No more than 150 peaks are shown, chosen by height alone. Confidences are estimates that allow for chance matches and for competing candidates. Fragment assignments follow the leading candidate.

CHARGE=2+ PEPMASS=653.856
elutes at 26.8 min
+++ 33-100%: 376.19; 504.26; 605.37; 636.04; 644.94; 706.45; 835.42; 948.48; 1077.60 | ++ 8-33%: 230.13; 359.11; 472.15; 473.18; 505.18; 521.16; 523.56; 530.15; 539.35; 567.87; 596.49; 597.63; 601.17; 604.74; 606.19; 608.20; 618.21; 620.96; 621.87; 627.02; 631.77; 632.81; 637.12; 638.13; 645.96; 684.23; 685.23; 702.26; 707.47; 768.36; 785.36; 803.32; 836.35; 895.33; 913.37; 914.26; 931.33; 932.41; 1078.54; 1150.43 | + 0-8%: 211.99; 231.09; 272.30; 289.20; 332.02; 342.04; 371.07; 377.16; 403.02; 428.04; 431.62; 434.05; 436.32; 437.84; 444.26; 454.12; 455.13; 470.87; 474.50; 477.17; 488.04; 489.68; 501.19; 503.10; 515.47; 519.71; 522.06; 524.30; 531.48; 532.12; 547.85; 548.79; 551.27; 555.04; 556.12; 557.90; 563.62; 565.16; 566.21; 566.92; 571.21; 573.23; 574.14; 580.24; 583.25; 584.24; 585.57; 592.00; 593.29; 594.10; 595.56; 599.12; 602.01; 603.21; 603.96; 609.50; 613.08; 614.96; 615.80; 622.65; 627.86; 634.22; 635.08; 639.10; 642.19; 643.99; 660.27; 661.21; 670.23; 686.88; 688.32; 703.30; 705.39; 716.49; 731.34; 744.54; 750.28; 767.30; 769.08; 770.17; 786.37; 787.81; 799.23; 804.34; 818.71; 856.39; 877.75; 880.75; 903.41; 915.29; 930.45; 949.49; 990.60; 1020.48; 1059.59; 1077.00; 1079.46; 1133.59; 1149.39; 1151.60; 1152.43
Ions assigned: 376.19 (y1); 504.26 (y2); 605.37 (y3); 706.45 (y4); 835.42 (y5); 948.48 (y6); 1077.60 (y7); 539.35 (y7^2); 230.13 (b2); 359.11 (b3); 472.15 (b4); 601.17 (b5); 702.26 (b6); 803.32 (b7); 931.33 (b8); 688.32 (y4-18); 930.45 (y6-18); 211.99 (b2-18); 342.04 (b3-17); 454.12 (b4-18); 583.25 (b5-18); 584.24 (b5-17); 684.23 (b6-18); 785.36 (b7-18); 913.37 (b8-18); 644.94 (precursor-18^2); 377.16 (y1 iso1); 505.18 (y2 iso1); 602.01 (b5 iso1); 606.19 (y3 iso1); 703.30 (b6 iso1); 707.47 (y4 iso1); 804.34 (b7 iso1); 836.35 (y5 iso1); 914.26 (b8-18 iso1); 932.41 (b8 iso1); 949.49 (y6 iso1); 1078.54 (y7 iso1)
Candidate sequences:
1. TQELETTQK[TMT6plex] (prob. 99%)
Mods: a TMT 6/10/11-plex tag on K9
Calculated monoisotopic mass: 1305.6979 Da
Share of listed intensity explained: 53%
Backbone bonds with an ion: 7 of 8
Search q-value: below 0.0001
Taxon: Homo sapiens
Stretches of unproven order: T1-Q2

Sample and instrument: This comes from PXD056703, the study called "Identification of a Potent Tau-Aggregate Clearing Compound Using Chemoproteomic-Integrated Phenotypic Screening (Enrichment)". Sample organism: Homo sapiens. The protein sample was treated with trypsin for digestion. Instrument: Orbitrap Fusion Lumos; fragmentation: CID. Low-resolution MS/MS; allow 0.5 m/z on fragment masses.